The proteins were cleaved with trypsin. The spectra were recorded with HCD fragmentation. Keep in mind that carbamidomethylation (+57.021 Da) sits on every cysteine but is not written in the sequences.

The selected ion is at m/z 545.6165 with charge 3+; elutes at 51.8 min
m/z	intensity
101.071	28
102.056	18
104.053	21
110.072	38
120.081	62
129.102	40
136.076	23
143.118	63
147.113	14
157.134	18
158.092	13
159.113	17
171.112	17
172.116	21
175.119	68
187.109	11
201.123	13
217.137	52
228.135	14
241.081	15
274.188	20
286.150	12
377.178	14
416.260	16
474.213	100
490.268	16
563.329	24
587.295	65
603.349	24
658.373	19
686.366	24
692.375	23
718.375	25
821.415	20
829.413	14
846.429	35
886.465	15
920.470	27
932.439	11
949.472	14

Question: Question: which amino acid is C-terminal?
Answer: Arginine, written R.

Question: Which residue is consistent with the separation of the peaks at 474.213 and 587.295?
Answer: With a residue mass of 113.084, leucine or isoleucine (L/I) matches the gap of 113.082.

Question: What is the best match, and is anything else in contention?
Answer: RAMDLVQEEFLQR - high

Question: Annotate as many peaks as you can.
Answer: 101.071 (imm(Q)) | 102.056 (imm(E)) | 104.053 (imm(M)) | 120.081 (imm(F)) | 158.092 (y1-NH3) | 175.119 (y1) | 228.135 (int VQ) | 286.150 (y2-NH3) | 416.260 (y3) | 474.213 (b4) | 563.329 (y4) | 587.295 (b5) | 658.373 (a6) | 686.366 (b6) | 692.375 (y5) | 821.415 (y6) | 932.439 (y7-NH3) | 949.472 (y7)

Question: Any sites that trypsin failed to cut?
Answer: Missed sites: 1, after R1.

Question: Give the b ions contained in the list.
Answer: b4, b5 and b6.